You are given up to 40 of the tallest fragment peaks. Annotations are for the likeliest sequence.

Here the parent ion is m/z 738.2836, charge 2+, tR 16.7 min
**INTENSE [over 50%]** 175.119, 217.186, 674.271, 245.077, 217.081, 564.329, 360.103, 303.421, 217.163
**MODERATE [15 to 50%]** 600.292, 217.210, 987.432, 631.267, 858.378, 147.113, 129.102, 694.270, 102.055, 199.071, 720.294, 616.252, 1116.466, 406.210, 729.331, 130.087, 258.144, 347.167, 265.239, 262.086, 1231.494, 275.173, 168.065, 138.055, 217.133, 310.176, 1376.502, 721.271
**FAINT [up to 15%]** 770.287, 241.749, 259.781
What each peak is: 147.113 -> y1, 275.173 -> y2, 406.210 -> y3, 600.292 -> y5, 729.331 -> y6, 858.378 -> y7, 987.432 -> y8, 1116.466 -> y9, 1231.494 -> y10, 616.252 -> y10^2+, 245.077 -> b2, 360.103 -> b3, 129.102 -> y1-H2O, 130.087 -> y1-NH3, 258.144 -> y2-NH3, 217.081 -> a2, 102.055 -> imm(E)
Interpretation: DEDEEEEGHMQK
Confidence: secure
Mods: none | Calculated monoisotopic mass: 1474.5518 Da | Mass error: +0.6 ppm | Backbone bonds with an ion: 9 of 11 | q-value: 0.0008 | Observed mass: 1474.553 Da | Order not fixed by the main ion series: D1-E2, G8-H9

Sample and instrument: Proteolysis: trypsin. Dissociation method: HCD.